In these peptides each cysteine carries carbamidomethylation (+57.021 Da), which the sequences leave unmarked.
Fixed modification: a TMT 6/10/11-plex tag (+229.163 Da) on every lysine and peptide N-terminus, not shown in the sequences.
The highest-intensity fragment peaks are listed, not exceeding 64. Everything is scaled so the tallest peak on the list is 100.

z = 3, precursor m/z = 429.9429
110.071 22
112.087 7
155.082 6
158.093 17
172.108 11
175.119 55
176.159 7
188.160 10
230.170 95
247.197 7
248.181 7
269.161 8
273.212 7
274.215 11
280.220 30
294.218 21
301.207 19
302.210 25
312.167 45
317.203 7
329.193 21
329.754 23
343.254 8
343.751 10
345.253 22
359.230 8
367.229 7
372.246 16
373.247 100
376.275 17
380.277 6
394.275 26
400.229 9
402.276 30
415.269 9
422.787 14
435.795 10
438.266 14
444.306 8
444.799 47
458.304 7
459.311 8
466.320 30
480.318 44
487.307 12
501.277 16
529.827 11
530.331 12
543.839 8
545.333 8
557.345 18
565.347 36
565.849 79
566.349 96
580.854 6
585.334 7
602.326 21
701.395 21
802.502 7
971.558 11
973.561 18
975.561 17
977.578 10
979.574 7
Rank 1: KVTTAPGR (99%)
Molecular formula: C51[13C]8H104N14[15N]2O15
Matched intensity: 35%
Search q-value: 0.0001
Precursor neutral mass: 1286.807 Da
Fragment annotation:
110.071 22 ?
112.087 7 imm. R-NH3
155.082 6 ?
158.093 17 y1-NH3+
172.108 11 ?
175.119 55 y1+
176.159 7 ?
188.160 10 ?
230.170 95 tag ion
247.197 7 ?
248.181 7 ?
269.161 8 ?
273.212 7 ?
274.215 11 ?
280.220 30 ?
294.218 21 b1++
301.207 19 ?
302.210 25 ?
312.167 45 y3-NH3+
317.203 7 ?
329.193 21 y3+
329.754 23 ?
343.254 8 ?
343.751 10 b2++
345.253 22 ?
359.230 8 ?
367.229 7 ?
372.246 16 ?
373.247 100 ?
376.275 17 ?
380.277 6 ?
394.275 26 b3++
400.229 9 y4+
402.276 30 ?
415.269 9 ?
422.787 14 ?
435.795 10 b4-H2O++
438.266 14 ?
444.306 8 ?
444.799 47 b4++
458.304 7 ?
459.311 8 ?
466.320 30 ?
480.318 44 b5++
487.307 12 ?
501.277 16 y5+
529.827 11 ?
530.331 12 ?
543.839 8 ?
545.333 8 ?
557.345 18 ?
565.347 36 ?
565.849 79 ?
566.349 96 ?
580.854 6 ?
585.334 7 ?
602.326 21 y6+
701.395 21 y7+
802.502 7 ?
971.558 11 ?
973.561 18 ?
975.561 17 ?
977.578 10 ?
979.574 7 ?

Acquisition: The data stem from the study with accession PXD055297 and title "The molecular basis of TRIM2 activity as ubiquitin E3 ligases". Species in the dataset: Homo sapiens and Mus musculus. The sample: method: TMT isobaric labelling, high pH reversed-phase fractionation, nanoLC-MS/MS DDA; fraction: fraction 11. Digestion was done with trypsin. Peptide fragmentation: HCD.